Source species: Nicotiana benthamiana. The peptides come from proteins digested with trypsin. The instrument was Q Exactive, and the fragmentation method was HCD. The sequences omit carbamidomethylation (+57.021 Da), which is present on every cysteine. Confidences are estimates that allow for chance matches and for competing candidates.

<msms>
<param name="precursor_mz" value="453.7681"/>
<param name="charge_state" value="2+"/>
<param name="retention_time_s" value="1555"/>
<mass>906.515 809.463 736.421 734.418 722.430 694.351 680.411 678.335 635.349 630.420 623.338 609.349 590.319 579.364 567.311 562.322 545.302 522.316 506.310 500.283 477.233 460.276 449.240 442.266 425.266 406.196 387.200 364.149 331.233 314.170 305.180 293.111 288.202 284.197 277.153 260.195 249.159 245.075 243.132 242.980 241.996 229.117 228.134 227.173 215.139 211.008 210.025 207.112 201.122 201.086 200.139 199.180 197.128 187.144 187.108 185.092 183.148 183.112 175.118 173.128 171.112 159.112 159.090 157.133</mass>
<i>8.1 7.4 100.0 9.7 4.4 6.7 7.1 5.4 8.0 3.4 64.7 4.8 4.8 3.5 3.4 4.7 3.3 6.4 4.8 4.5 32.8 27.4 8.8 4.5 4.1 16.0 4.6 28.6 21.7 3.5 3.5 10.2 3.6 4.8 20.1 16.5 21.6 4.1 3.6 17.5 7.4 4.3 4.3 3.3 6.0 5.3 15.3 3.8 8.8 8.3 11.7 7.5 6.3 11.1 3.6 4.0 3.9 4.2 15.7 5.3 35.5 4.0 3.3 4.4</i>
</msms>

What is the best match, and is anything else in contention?
GILYEAIK
ID confidence: near certain

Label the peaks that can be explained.
260.195 → y2
331.233 → y3
460.276 → y4
623.338 → y5
736.421 → y6
171.112 → b2
284.197 → b3
442.266 → y4-H2O
314.170 → int(EAI)
364.149 → int(YEA)
406.196 → int(LYE)
477.233 → int(LYEA)

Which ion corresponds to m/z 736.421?
The ion observed at m/z 736.421 is y6. It represents the last 6 residues (LYEAIK), charge 1+.